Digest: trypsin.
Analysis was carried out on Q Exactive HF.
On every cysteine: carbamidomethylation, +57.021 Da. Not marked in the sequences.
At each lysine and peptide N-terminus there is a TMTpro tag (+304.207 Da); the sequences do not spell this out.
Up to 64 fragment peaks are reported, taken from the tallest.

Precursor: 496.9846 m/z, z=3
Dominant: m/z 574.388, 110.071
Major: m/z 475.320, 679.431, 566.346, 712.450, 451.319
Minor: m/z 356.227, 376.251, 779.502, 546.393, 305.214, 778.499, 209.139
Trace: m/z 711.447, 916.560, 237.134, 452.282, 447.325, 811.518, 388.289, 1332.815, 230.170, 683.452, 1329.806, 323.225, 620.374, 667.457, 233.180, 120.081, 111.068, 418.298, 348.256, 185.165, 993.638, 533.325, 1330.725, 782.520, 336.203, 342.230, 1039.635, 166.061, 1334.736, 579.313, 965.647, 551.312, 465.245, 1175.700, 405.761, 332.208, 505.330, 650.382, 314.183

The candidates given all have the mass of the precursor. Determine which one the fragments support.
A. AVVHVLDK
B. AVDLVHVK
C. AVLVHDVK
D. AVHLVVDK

Option A, AVVHVLDK. b and y ion matches: 10 for A, 3 for B, 3 for C and 4 for D.

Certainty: 99%
Assignments:
- b3, 574.388
- imm(H), 110.071
- b2, 475.320
- y3, 679.431
- y2, 566.346
- y1, 451.319
- b4^2, 356.227
- b1, 376.251
- a3, 546.393
- intact tag, 305.214
- y4, 778.499
- int VH-CO, 209.139
- b4, 711.447
- int VH, 237.134
- a2, 447.325
- a4, 683.452
- a1, 348.256
- int VVH, 336.203
- int HVLD, 465.245
- b5^2, 405.761